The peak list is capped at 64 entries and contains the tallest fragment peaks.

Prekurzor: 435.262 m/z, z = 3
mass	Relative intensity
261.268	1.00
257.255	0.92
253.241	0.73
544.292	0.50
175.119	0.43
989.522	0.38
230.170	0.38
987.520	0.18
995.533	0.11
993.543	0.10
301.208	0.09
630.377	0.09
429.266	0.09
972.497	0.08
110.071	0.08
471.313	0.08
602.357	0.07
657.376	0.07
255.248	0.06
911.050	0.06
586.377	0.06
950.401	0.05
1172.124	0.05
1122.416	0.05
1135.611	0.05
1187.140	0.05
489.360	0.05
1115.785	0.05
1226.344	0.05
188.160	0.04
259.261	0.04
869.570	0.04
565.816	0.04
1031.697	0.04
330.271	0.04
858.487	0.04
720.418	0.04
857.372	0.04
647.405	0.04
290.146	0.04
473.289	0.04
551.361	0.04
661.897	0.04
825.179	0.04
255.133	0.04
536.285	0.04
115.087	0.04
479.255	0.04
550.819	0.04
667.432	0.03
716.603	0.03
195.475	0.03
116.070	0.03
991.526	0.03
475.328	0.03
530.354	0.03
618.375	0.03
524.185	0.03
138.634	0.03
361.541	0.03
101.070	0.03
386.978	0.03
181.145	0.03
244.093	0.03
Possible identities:
* [TMT6plex]-AQDLK[TMT6plex]DR 98%
Modifications: a TMT 6/10/11-plex tag on the N-terminus and a TMT 6/10/11-plex tag on K5; Theoretical neutral mass: 1302.7661 Da; Bonds covered: 6 of 6; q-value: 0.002; Protein match: Laminin, beta 1 (MGAL_10B068290, A0A8B6D042); Location: 1693-1699; Protein's organism: Mytilus galloprovincialis; Neutral mass: 1302.764 Da
Assignments: immonium Q at 101.070 | y1+ at 175.119 | intact tag at 230.170 | y2+ at 290.146 | b1+ at 301.208 | b2+ at 429.266 | b3+ at 544.292 | y3-NH3+ at 630.377 | y3+ at 647.405 | b4+ at 657.376 | y5-NH3+ at 858.487

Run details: Sampled organism(s): Mytilus galloprovincialis. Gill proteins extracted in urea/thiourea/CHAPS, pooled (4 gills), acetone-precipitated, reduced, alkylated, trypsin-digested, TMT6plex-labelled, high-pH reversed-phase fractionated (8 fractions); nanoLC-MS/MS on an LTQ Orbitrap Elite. Sample details: run type: fraction series; material: gills; mixed conditions: control, solvent control (acetone) and TDCPP 10 µg/L at 7 and 28 days; extract: high pH reversed-phase peptide fraction; fraction: fraction 4. Peptides were generated by digestion with trypsin. Instrument for these spectra: LTQ Orbitrap Elite.